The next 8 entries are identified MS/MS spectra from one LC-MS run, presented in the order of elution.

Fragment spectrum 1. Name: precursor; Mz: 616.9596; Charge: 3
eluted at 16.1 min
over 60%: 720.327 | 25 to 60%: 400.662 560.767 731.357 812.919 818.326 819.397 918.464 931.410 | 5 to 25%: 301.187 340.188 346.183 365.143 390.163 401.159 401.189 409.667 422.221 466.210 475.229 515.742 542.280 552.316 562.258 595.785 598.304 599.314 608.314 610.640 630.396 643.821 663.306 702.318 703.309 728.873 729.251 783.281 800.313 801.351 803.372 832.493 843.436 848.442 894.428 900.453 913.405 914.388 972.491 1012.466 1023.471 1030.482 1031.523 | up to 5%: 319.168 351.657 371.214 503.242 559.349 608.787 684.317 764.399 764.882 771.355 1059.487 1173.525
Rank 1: QGGSNSESAIVVGTSEGNR
Confidence: 0.90
Other candidates: none found
PTMs: none
Elemental formula: C72H121N25O32
Theoretical neutral mass: 1847.8609 Da
Share of listed intensity explained: 44%
Cleavages seen: 8 of 18
Fragment ions: 346.183: y3 | 475.229: y4 | 562.258: y5 | 663.306: y6 | 702.318: y7-H2O | 720.327: y7 | 800.313: b9-H2O | 818.326: b9 | 819.397: y8 | 900.453: y9-H2O | 913.405: b10-H2O | 914.388: b10-NH3 | 918.464: y9 | 931.410: b10 | 1012.466: b11-H2O | 1030.482: b11

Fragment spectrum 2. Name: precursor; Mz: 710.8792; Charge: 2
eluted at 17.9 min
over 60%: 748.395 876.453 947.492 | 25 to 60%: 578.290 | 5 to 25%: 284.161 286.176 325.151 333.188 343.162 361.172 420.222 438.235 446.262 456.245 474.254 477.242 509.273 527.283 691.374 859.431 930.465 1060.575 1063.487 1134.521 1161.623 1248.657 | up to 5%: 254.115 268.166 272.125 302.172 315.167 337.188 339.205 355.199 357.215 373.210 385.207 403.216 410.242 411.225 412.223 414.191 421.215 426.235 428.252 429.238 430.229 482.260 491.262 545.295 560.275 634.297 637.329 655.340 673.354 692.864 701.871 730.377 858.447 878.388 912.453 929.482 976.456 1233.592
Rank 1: ATSTLAQGLTGSGTR
Confidence: 0.90
Other candidates: none found
PTMs: none
Elemental formula: C57H101N19O23
Theoretical neutral mass: 1419.7318 Da
Share of listed intensity explained: 80%
Cleavages seen: 11 of 14
Fragment ions: 268.166: TLA-H2O internal | 284.161: STL-H2O internal | 286.176: TLA internal | 302.172: STL internal | 333.188: y3 | 337.188: y7-H2O++ | 343.162: b4-H2O | 361.172: b4 | 373.210: STLA internal | 403.216: TSTL internal | 420.222: y4 | 446.262: a5 | 456.245: b5-H2O | 474.254: b5 | 477.242: y5 | 527.283: b6-H2O | 545.295: b6 | 560.275: y6-H2O | 578.290: y6 | 655.340: b7-H2O | 673.354: b7 | 691.374: y7 | 701.871: precursor-H2O++ | 730.377: b8 | 748.395: y8 | 858.447: y9-H2O | 859.431: y9-NH3 | 876.453: y9 | 929.482: y10-H2O | 930.465: y10-NH3 | 947.492: y10 | 1060.575: y11 | 1161.623: y12 | 1248.657: y13

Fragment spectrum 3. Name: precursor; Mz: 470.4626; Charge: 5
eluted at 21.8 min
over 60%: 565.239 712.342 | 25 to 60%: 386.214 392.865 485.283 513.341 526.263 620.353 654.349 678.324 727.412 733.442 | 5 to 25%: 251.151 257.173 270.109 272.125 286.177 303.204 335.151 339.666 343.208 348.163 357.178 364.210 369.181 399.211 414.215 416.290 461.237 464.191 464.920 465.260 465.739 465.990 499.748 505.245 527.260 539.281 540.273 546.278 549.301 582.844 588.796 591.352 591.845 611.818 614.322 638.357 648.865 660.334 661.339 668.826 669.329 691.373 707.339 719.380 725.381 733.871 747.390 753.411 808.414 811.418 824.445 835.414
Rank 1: GVDLALHTHVNHAQQLTPLVGK
Confidence: 0.90
Other candidates: none found
PTMs: none
Elemental formula: C104H170N32O30
Theoretical neutral mass: 2347.2761 Da
Share of listed intensity explained: 10%
Cleavages seen: 6 of 21
Fragment ions: 257.173: y5++ | 272.125: b3 | 286.177: y3-NH3 | 303.204: y3 | 416.290: y4 | 513.341: y5 | 747.390: b14++ | 811.418: b15++
Looks chimeric with: GVIHAAALITEC[Carbamidomethyl]R (3+), giving 335.151: y2 | 464.191: y3 | 565.239: y4 | 620.353: b7 | 678.324: y5 | 733.442: b8

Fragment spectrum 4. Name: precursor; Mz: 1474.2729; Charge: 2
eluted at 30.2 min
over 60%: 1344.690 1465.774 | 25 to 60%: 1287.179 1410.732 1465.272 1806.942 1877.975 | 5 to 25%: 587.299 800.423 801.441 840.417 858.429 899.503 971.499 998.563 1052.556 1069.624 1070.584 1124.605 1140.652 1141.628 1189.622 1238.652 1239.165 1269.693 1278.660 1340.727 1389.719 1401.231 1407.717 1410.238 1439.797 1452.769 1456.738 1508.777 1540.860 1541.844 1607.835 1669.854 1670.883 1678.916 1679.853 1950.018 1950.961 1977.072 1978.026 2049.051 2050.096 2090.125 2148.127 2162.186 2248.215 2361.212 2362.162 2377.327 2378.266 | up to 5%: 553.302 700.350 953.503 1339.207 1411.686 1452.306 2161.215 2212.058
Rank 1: LGTAEVESALVAHETVAEAAVVGRPDDLK
Confidence: 0.99
Other candidates: none found
PTMs: none
Elemental formula: C127H211N35O45
Theoretical neutral mass: 2946.5298 Da
Share of listed intensity explained: 77%
Cleavages seen: 19 of 28
Fragment ions: 553.302: b6-H2O | 587.299: y5 | 700.350: b7 | 800.423: y7 | 840.417: b9-H2O | 858.429: b9 | 899.503: y8 | 953.503: b10-H2O | 971.499: b10 | 998.563: y9 | 1052.556: b11-H2O | 1070.584: b11 | 1124.605: y22++ | 1140.652: y11 | 1141.628: b12 | 1238.652: y24++ | 1239.165: y24++ isotope | 1269.693: y12 | 1278.660: b13 | 1287.179: b26++ | 1340.727: y13 | 1344.690: b27++ | 1389.719: b14-H2O | 1401.231: b28++ | 1407.717: b14 | 1439.797: y14 | 1465.272: precursor-H2O++ | 1465.774: precursor-NH3++ | 1508.777: b15 | 1540.860: y15 | 1607.835: b16 | 1669.854: y16 | 1806.942: y17 | 1877.975: y18 | 1950.018: b20 | 1977.072: y19 | 2049.051: b21 | 2090.125: y20 | 2148.127: b22 | 2248.215: y22 | 2361.212: b24

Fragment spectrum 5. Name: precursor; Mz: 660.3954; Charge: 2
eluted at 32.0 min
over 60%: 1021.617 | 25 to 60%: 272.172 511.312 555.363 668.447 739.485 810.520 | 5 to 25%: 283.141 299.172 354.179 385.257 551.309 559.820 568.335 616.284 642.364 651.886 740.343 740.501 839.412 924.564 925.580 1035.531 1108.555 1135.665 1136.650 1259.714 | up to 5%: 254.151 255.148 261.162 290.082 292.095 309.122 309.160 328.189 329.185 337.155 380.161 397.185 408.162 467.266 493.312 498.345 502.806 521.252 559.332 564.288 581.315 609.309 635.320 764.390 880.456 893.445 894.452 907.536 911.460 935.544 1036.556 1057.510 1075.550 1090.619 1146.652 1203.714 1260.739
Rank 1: ALNPNAALGLIPR
Confidence: 0.99
Other candidates: none found
PTMs: none
Elemental formula: C59H102N18O16
Theoretical neutral mass: 1318.7721 Da
Share of listed intensity explained: 70%
Cleavages seen: 10 of 12
Fragment ions: 255.148: y2-NH3 | 272.172: y2 | 283.141: PNA internal | 299.172: b3 | 354.179: PNAA internal | 385.257: y3 | 397.185: NPNA internal | 467.266: PNAAL internal | 498.345: y4 | 511.312: y10++ | 555.363: y5 | 559.820: y11-NH3++ | 568.335: y11++ | 635.320: b7-NH3 | 651.886: precursor-NH3++ | 668.447: y6 | 739.485: y7 | 810.520: y8 | 907.536: y9-NH3 | 924.564: y9 | 1021.617: y10 | 1135.665: y11

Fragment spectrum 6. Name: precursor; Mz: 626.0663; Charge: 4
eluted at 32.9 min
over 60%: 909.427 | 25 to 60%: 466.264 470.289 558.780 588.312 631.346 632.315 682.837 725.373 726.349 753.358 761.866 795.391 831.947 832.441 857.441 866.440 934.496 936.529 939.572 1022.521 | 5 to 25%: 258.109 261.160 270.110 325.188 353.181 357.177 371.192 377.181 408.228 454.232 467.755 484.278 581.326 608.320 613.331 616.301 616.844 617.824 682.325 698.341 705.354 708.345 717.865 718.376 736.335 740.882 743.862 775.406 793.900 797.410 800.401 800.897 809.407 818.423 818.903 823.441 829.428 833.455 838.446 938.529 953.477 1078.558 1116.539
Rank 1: AGLDPNNALLASTFYDLHTQSPR
Confidence: 0.99
Other candidates: none found
PTMs: none
Elemental formula: C110H169N31O36
Theoretical neutral mass: 2500.2347 Da
Share of listed intensity explained: 33%
Cleavages seen: 14 of 22
Fragment ions: 357.177: b4 | 454.232: b5 | 558.780: y9++ | 588.312: y5 | 632.315: y10++ | 682.325: b7 | 682.837: y11++ | 708.345: y6-NH3 | 725.373: y6 | 726.349: y12++ | 736.335: b8-NH3 | 753.358: b8 | 761.866: y13++ | 809.407: y14-H2O++ | 818.423: y14++ | 838.446: y7 | 866.440: b9 | 953.477: y8 | 1116.539: y9
Looks chimeric with: EQIIFPEINYDQIEK (3+), giving 258.109: b2 | 371.192: b3 | 484.278: b4 | 631.346: b5 | 795.391: y6 | 857.441: b7 | 1022.521: y8

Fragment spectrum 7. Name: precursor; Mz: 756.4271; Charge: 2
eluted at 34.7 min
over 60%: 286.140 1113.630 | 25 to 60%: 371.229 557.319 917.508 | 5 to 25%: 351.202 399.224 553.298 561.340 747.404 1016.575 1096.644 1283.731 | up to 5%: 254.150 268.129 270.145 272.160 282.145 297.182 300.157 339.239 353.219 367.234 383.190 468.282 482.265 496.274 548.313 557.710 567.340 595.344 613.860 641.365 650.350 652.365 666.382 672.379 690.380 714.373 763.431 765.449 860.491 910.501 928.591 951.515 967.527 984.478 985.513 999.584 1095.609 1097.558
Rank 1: VEGLPVGLGEPIFGK
Confidence: 0.99
Other candidates: none found
PTMs: none
Elemental formula: C71H114N16O20
Theoretical neutral mass: 1510.8395 Da
Share of listed intensity explained: 90%
Cleavages seen: 10 of 14
Fragment ions: 254.150: PVG internal | 268.129: b3-H2O | 282.145: EGL-H2O internal | 286.140: b3 | 300.157: EGL internal | 351.202: y3 | 367.234: GLPV internal | 371.229: a4 | 399.224: b4 | 468.282: a5 | 496.274: b5 | 548.313: y11-H2O++ | 553.298: PVGLGE internal | 557.319: y11++ | 561.340: y5 | 595.344: b6 | 613.860: y12++ | 652.365: b7 | 690.380: y6 | 747.404: y7 | 765.449: b8 | 860.491: y8 | 917.508: y9 | 951.515: b10 | 1016.575: y10 | 1095.609: y11-H2O | 1113.630: y11 | 1283.731: y13

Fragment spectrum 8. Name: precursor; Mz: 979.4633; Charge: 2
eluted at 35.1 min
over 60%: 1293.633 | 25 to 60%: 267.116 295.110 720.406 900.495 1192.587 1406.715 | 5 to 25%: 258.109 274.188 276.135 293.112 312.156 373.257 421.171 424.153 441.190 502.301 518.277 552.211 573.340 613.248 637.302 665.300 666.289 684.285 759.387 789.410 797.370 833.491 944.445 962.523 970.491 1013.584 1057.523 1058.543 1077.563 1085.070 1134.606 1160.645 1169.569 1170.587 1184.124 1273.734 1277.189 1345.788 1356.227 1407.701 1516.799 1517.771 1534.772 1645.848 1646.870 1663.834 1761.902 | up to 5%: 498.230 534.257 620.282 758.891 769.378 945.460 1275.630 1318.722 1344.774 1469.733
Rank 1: MYEQLTDDELFAEVVR
Confidence: 0.99
Other candidates: none found
PTMs: none
Elemental formula: C86H132N20O30S
Theoretical neutral mass: 1956.9139 Da
Share of listed intensity explained: 58%
Cleavages seen: 13 of 15
Fragment ions: 258.109: EQ internal | 267.116: a2 | 274.188: y2 | 293.112: YE internal | 295.110: b2 | 373.257: y3 | 421.171: YEQ internal | 424.153: b3 | 502.301: y4 | 534.257: YEQL internal | 552.211: b4 | 573.340: y5 | 637.302: a5 | 665.300: b5 | 720.406: y6 | 758.891: y13-H2O++ | 759.387: y13-NH3++ | 833.491: y7 | 962.523: y8 | 1077.563: y9 | 1192.587: y10 | 1275.630: y11-H2O | 1293.633: y11 | 1406.715: y12 | 1517.771: y13-NH3 | 1534.772: y13 | 1663.834: y14

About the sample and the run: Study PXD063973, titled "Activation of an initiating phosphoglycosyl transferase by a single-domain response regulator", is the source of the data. Sample source (organism): Myxococcus xanthus DK 1622. Recorded for this sample: strain: DK1622 background; material: cells. Protein digestion was performed with trypsin. Spectra from Orbitrap Exploris 480, fragmentation method HCD.